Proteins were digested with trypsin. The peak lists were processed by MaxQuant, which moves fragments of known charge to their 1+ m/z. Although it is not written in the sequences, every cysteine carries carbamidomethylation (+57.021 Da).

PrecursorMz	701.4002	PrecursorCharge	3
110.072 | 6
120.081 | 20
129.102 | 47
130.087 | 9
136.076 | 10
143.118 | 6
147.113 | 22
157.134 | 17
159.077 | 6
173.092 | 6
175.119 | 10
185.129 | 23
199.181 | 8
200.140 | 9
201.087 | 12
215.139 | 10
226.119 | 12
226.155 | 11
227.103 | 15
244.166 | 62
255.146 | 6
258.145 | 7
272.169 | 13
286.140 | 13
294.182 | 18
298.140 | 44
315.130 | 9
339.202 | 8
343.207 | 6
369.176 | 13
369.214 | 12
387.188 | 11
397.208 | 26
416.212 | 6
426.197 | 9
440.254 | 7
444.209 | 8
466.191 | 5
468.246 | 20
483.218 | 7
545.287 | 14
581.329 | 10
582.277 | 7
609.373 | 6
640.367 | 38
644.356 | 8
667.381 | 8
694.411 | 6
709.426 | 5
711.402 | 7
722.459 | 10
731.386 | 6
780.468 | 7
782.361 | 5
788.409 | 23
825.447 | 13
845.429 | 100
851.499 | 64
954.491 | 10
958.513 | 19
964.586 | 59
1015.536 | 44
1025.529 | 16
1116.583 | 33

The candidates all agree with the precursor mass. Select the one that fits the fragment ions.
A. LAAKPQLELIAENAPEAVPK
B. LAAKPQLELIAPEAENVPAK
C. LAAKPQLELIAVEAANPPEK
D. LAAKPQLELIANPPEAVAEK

A, which is LAAKPQLELIAENAPEAVPK. The counts of b and y ions that match are 12 for A, 8 for B, 8 for C and 8 for D.

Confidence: 99%
Fragment ions: 147.113 (y1), 244.166 (y2), 640.367 (y6), 711.402 (y7), 825.447 (y8), 954.491 (y9), 1025.529 (y10), 185.129 (b2), 609.373 (b6), 722.459 (b7), 851.499 (b8), 964.586 (b9), 129.102 (y1-H2O), 130.087 (y1-NH3), 226.155 (y2-H2O), 157.134 (a2), 298.140 (int(APE)), 315.130 (int(AEN)), 339.202 (int(PQL)), 369.176 (int(APEA)), 397.208 (int(PEAV)), 468.246 (int(PQLE)), 581.329 (int(PQLEL)), 694.411 (int(PQLELI))